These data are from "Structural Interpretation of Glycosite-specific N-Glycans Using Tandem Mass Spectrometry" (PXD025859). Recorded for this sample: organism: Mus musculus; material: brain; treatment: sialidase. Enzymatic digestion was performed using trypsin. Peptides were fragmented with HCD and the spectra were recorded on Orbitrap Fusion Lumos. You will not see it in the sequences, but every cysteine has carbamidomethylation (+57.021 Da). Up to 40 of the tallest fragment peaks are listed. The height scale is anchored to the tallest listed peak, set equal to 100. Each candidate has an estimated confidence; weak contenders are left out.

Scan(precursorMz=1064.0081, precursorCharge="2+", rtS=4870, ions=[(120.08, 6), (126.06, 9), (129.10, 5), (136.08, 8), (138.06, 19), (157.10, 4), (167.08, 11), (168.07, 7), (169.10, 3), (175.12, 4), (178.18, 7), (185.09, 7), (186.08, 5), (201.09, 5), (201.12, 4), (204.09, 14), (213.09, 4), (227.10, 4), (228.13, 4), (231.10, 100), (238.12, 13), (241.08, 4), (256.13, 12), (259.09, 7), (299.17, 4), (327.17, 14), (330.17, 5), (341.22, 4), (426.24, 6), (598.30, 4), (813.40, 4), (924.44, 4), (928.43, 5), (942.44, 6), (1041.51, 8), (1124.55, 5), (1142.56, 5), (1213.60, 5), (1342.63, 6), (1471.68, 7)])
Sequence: LGLGIDEDEVTAEEPSAAVPD
Estimated confidence: near certain
Molecular formula: C90H143N21O38
Theoretical neutral mass: 2125.9903 Da
Mass error: +5.3 ppm
Matched intensity: 72%
Bonds covered: 10 of 20
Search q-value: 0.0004
Measured neutral mass: 2126.002 Da
Cleavage: one end was not made by the enzyme
Residues whose order the peaks leave open: L1-G4, I5-D8, P15-A18, P20-D21
Peak labels:
- int. PS-CO, 157.10
- int. PS-H2O, 167.08
- int. PS, 185.09
- int. AE, 201.09
- int. VT, 201.12
- y(2)-H2O, 213.09
- int. EP, 227.10
- int. GLG, 228.13
- y(2), 231.10
- int. PSA-H2O, 238.12
- int. EE-H2O, 241.08
- int. PSA, 256.13
- int. EE, 259.09
- int. PSAA, 327.17
- y(3), 330.17
- b(4), 341.22
- int. PSAAV, 426.24
- b(8), 813.40
- b(9)-H2O, 924.44
- b(9), 942.44
- b(10), 1041.51
- b(11)-H2O, 1124.55
- b(11), 1142.56
- b(12), 1213.60
- b(13), 1342.63
- b(14), 1471.68